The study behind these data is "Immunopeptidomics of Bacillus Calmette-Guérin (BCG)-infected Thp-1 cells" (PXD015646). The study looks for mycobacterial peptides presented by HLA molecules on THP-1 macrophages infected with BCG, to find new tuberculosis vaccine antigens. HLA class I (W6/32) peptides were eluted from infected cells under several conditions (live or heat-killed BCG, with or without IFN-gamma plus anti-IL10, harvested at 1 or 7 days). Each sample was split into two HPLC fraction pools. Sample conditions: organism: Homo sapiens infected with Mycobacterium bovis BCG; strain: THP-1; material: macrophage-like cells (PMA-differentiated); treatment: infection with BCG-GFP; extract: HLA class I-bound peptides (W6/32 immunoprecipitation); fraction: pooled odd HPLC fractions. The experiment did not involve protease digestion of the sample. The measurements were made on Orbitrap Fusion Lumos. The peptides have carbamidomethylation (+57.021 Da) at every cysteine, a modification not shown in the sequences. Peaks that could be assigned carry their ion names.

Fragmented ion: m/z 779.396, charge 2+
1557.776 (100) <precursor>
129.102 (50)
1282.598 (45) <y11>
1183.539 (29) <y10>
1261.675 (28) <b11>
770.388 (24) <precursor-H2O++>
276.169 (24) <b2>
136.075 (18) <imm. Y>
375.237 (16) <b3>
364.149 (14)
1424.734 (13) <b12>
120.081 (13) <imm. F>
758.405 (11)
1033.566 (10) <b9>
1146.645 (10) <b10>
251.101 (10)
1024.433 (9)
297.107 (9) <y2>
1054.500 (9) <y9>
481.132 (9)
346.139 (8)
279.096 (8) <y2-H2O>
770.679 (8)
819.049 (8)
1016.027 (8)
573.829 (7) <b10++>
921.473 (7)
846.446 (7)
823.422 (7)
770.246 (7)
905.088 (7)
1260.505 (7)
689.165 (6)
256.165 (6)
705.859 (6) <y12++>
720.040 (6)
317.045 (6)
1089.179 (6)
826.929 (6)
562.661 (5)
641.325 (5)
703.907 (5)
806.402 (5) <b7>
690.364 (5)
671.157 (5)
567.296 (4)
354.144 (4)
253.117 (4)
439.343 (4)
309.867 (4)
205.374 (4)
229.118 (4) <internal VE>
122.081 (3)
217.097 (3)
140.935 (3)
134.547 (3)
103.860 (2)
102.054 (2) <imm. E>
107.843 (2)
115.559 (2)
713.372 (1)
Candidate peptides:
#1 FKVETSNKVLDYD (0.99)
Mods: none; Formula: C70H108N16O24; Calculated mass: 1556.7722 Da; Intensity explained: 57%; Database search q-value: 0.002; Measured neutral mass: 1556.777 Da; Residues whose order the peaks leave open: T5-N7, K8-V9